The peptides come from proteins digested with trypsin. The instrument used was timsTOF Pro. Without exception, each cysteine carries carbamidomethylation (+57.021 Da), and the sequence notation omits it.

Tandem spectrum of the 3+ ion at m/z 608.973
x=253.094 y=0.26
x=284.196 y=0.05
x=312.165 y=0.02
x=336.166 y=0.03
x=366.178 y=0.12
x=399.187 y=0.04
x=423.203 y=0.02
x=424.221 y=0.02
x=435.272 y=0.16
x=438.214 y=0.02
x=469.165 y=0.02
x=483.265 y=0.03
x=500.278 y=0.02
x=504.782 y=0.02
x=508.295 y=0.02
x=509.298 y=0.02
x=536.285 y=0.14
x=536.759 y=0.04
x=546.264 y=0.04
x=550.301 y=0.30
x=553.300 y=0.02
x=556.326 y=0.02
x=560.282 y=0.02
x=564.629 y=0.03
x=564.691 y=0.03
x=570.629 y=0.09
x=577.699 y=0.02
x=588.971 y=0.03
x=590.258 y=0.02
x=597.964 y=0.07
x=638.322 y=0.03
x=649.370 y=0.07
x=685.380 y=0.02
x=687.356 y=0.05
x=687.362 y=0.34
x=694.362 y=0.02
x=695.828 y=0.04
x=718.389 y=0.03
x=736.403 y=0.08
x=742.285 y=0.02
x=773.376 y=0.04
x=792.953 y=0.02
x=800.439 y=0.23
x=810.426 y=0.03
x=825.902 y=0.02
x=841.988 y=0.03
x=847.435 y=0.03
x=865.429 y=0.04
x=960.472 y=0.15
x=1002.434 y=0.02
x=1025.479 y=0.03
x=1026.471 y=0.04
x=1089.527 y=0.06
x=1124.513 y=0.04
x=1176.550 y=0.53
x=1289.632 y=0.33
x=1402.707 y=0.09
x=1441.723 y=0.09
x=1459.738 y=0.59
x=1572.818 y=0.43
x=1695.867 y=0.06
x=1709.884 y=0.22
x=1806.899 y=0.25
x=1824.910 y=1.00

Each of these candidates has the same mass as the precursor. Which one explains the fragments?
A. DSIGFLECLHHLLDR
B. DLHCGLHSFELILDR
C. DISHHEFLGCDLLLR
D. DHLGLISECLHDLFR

Option D. The counts of b and y ions that match are 2 for A, 4 for B, 3 for C and 22 for D.

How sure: secure, 99%
Assigned peaks: 253.094 b(2); 284.196 int(LGL); 366.178 b(3); 423.203 b(4); 424.221 b(8)-H2O²⁺; 435.272 y(3); 536.285 b(5); 550.301 y(4); 570.629 y(14)³⁺; 638.322 b(11)²⁺; 649.370 b(6); 687.356 y(5); 695.828 b(12)²⁺; 718.389 b(7)-H2O; 736.403 b(7); 800.439 y(6); 825.902 b(14)²⁺; 847.435 b(8)-H2O; 960.472 y(7); 1025.479 b(9); 1089.527 y(8); 1176.550 y(9); 1289.632 y(10); 1402.707 y(11); 1441.723 y(12)-H2O; 1459.738 y(12); 1572.818 y(13); 1709.884 y(14); 1824.910 precursor